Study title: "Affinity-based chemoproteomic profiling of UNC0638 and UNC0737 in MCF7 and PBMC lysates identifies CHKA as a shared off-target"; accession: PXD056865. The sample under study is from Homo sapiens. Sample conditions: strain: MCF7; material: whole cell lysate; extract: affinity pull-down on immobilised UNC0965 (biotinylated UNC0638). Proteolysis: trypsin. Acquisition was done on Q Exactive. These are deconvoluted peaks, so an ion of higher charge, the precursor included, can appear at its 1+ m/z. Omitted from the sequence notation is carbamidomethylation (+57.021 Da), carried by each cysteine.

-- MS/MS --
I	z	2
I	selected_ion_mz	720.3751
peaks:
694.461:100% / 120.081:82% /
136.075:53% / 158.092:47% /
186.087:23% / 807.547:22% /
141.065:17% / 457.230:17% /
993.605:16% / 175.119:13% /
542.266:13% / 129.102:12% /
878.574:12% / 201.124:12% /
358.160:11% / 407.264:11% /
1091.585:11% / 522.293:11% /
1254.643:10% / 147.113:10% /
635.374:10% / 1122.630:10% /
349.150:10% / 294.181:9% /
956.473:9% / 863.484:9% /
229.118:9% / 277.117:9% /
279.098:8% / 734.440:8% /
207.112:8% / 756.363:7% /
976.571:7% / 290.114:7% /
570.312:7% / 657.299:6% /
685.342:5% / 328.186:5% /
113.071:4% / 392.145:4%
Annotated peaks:
y1 +K	147.113
y2 +F	294.181
y3 +I	407.264
y4 +D	522.293
y5 +I	635.374
y6 +V	734.440
y7 +E	863.484
y8 +L	976.571
y9 +D	1091.585
y10 +Y	1254.643
b2 +NA	186.087
b3 +Y	349.150
y1-H2O	129.102
a2	158.092
internal DL-CO	201.124
internal DL	229.118
internal YD	279.098
internal VID	328.186
internal DLE	358.160
internal DLEV	457.230
imm(F)	120.081
imm(Y)	136.075
Candidate sequences:
* NAYDLEVIDIFK (very high, 99%)
PTMs: none; Formula: C67H102N14O21; Error: +0.9 ppm; Matched intensity: 59%; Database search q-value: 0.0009; Source protein: Poly [ADP-ribose] polymerase 1 (PARP1, P09874); Residues: 827-838; Species: Homo sapiens; Precursor neutral mass: 1438.736 Da; Specificity: one end was not made by the enzyme; Order taken from the database: N1-A2